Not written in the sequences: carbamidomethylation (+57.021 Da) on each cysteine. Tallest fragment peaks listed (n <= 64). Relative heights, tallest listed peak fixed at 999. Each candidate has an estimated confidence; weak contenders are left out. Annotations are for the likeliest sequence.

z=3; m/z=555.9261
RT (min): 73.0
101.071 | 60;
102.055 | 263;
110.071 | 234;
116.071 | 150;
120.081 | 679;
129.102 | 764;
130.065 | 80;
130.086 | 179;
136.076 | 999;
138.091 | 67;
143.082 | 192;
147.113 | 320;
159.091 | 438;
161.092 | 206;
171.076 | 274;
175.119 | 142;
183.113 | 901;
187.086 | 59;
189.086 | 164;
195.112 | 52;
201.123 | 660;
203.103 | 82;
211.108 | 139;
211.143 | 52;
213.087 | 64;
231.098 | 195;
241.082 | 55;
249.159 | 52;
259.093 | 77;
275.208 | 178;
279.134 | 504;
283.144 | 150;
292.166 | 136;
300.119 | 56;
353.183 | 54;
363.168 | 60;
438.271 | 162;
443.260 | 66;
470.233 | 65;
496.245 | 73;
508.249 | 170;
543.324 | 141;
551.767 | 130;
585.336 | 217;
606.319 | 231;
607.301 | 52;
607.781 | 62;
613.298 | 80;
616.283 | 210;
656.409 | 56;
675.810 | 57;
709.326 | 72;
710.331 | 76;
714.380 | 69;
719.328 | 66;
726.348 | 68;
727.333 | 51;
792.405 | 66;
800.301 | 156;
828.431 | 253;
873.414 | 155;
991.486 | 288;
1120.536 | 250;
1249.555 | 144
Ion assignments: 147.113: y1, 275.208: y2, 438.271: y3, 585.336: y4, 714.380: y5, 828.431: y6, 991.486: y7, 496.245: y7^2, 1120.536: y8, 1249.555: y9, 675.810: y10^2, 719.328: y11^2, 129.102: y1-H2O, 130.086: y1-NH3, 551.767: y8-H2O^2, 616.283: y9-H2O^2, 710.331: y11-H2O^2, 211.108: b2-H2O, 102.055: a1, 201.123: a2, 161.092: internal ST-CO, 171.076: internal ST-H2O, 189.086: internal ST, 203.103: internal TE-CO, 213.087: internal TE-H2O, 231.098: internal TE, 241.082: internal EE-H2O, 259.093: internal EE, 292.166: internal YK, 120.081: immonium F, 136.076: immonium Y
Putative peptide: EVSTEEYNEFYKK, 99%
Molecular formula: C75H108N16O27 | Calculated monoisotopic mass: 1664.7570 Da | Intensity explained: 61% | Bonds covered: 11 of 12 | Measured neutral mass: 1664.756 Da | Residues whose order the peaks leave open: E1-V2

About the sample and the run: The protease used was trypsin. The mass spectrometer used for acquisition was Q Exactive.